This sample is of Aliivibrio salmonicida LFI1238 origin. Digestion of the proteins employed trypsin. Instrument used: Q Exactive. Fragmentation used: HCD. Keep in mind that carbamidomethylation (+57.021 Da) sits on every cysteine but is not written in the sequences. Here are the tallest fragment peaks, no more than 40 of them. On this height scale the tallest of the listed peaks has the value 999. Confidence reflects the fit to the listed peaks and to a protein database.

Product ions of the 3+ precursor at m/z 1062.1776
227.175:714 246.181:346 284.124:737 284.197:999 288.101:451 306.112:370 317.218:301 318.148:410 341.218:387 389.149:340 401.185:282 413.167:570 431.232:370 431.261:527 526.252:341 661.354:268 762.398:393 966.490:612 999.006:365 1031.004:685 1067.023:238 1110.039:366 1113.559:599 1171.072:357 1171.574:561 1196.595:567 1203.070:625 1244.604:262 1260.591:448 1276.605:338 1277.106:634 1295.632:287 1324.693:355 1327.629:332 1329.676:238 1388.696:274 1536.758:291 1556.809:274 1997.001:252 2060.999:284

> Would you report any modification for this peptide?
Reportable modification: yes; oxidation on M4 and oxidation on M19.

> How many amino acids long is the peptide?
The peptide is 29 residues long.

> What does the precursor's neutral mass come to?
Subtract 1.00728 from the m/z and multiply the result by 3: 3183.511 Da.

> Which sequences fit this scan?
IIGM(ox)TTFGESAPADELFKM(ox)FGFTTENAVK
Assignment confidence: 0.99

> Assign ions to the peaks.
227.175 [b2], 246.181 [y2], 284.124 [internal PAD], 284.197 [b3], 288.101 [internal GM(ox)T-H2O], 306.112 [internal GM(ox)T], 317.218 [y3], 318.148 [internal IGM(ox)], 413.167 [internal PADE], 431.232 [b4], 431.261 [y4], 526.252 [internal PADEL], 661.354 [y6], 762.398 [y7], 966.490 [y9], 999.006 [y18-CH4SO++], 1031.004 [y18++], 1113.559 [y10], 1171.072 [y22-CH4SO++], 1171.574 [y22-CH4SO++ 13C], 1196.595 [y11-CH4SO], 1203.070 [y22++], 1244.604 [y23-CH4SO++], 1260.591 [y11], 1276.605 [y23++], 1277.106 [y23++ 13C], 1324.693 [y12-CH4SO], 1388.696 [y12], 1997.001 [y18-CH4SO], 2060.999 [y18]

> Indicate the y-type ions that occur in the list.
y2, y3, y4, y6, y7, y9, y10, y11, y12, y18, y22 and y23.

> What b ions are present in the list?
b2, b3 and b4.